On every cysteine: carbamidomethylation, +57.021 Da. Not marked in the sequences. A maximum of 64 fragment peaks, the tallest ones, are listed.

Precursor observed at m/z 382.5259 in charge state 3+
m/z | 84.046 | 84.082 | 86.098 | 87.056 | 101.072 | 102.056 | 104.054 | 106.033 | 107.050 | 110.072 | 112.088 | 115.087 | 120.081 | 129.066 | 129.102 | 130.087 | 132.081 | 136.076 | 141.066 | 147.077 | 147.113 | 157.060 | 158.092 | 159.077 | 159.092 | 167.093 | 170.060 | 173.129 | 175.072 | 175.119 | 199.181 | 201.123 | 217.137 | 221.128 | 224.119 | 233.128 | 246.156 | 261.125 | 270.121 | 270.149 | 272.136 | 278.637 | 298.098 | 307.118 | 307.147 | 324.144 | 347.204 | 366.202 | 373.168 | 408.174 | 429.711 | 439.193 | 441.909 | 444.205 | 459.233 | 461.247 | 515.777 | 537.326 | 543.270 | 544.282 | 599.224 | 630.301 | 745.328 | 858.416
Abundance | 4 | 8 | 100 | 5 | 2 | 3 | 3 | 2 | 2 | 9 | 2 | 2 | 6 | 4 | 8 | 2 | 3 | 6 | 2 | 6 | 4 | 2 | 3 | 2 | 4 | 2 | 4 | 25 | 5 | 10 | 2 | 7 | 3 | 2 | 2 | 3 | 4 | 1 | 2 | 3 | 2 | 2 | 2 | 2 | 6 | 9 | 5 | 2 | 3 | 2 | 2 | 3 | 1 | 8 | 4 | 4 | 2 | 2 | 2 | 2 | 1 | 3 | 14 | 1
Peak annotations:
ion	m/z
y1	147.11
y2	307.15
y3	444.21
y4	543.27
y4^2	272.14
y5	630.30
y6	745.33
y6^2	373.17
y7	858.42
y7^2	429.71
b2	201.12
y1-H2O	129.10
y1-NH3	130.09
b3-H2O	270.15
a2	173.13
int. SS-CO	147.08
int. SS-H2O	157.06
int. SS	175.07
int. HC	298.10
int. N[Deamidated]SVH	439.19
imm. K-NH3	84.08
imm. L/I	86.10
imm. H	110.07
Hits:
1. ISSLN[Deamidated]SVHCK: almost certain
Modified residues: deamidation on N5; Theoretical neutral mass: 1144.5547 Da; Error: +1.1 ppm; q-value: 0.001; From protein: Acetyl-CoA carboxylase 2 (ACACB, O00763); Position in protein: 1872-1881; Protein's organism: Homo sapiens; Measured neutral mass: 1144.556 Da; Order not fixed by the main ion series: I1-S2

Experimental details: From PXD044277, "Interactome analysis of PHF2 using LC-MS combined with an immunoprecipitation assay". The sample was prepared from Homo sapiens. The proteins were cleaved with trypsin. Mass spectrometer Q Exactive, fragmentation HCD.